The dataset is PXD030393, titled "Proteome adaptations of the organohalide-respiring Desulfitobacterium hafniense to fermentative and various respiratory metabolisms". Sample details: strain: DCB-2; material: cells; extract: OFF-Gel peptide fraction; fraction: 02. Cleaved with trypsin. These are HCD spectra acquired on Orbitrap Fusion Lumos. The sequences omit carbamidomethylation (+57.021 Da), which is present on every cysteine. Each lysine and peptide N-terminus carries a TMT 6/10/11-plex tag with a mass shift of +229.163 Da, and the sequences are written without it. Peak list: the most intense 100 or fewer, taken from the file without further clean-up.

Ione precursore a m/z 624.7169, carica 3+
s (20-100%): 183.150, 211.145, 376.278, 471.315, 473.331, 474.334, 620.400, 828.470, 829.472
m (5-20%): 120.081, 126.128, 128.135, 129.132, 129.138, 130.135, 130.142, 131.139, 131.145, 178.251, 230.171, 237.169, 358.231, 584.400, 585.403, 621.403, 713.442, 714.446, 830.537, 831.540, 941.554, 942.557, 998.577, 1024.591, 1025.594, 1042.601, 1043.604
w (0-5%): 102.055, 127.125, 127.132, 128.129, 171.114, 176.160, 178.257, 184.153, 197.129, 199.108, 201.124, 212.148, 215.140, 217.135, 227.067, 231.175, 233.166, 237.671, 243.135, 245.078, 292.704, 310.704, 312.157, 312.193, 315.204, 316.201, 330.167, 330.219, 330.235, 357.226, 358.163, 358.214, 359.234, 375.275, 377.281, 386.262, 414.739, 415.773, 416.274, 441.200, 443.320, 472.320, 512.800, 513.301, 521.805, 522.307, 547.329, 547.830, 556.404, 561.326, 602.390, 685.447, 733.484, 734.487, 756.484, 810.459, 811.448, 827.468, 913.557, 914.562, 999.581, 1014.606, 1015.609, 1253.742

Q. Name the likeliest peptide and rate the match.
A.
1. QLLEDLTPLFPK 99%

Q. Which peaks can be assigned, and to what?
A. 102.06 -> imm E; 120.08 -> imm F; 126.13 -> reporter; 127.13 -> reporter; 127.13 -> reporter; 128.13 -> reporter; 128.14 -> reporter; 129.13 -> reporter; 129.14 -> reporter; 130.14 -> reporter; 130.14 -> reporter; 131.14 -> reporter; 131.15 -> reporter; 171.11 -> internal TP-CO; 183.15 -> internal PL-CO; 184.15 -> internal PL-CO M+1; 197.13 -> internal LT-H2O; 199.11 -> internal TP; 211.15 -> internal PL; 212.15 -> internal PL M+1; 215.14 -> internal LT; 227.07 -> internal ED-H2O; 230.17 -> cleaved tag; 231.18 -> cleaved tag M+1; 237.17 -> y2^2+; 237.67 -> y2^2+ M+1; 243.14 -> internal LE; 245.08 -> internal ED; 310.70 -> y3^2+; 312.16 -> internal DLT-H2O; 312.19 -> internal LTP; 330.17 -> internal DLT; 330.24 -> a1; 358.16 -> internal LED; 358.21 -> internal PLF; 358.23 -> b1; 359.23 -> b1 M+1; 376.28 -> y1; 377.28 -> y1 M+1; 415.77 -> y5^2+; 416.27 -> y5^2+ M+1; 443.32 -> a2; 471.32 -> b2; 472.32 -> b2 M+1; 473.33 -> y2; 474.33 -> y2 M+1; 556.40 -> a3; 584.40 -> b3; 585.40 -> b3 M+1; 602.39 -> y3-H2O; 620.40 -> y3; 621.40 -> y3 M+1; 685.45 -> a4; 713.44 -> b4; 714.45 -> b4 M+1; 733.48 -> y4; 734.49 -> y4 M+1; 810.46 -> b5-H2O; 811.45 -> b5-NH3; 828.47 -> b5; 829.47 -> b5 M+1; 830.54 -> y5; 831.54 -> y5 M+1; 913.56 -> a6; 914.56 -> a6 M+1; 941.55 -> b6; 942.56 -> b6 M+1; 1014.61 -> a7; 1015.61 -> a7 M+1; 1024.59 -> b7-H2O; 1025.59 -> b7-H2O M+1; 1042.60 -> b7; 1043.60 -> b7 M+1

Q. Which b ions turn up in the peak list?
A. b1, b2, b3, b4, b5, b6 and b7.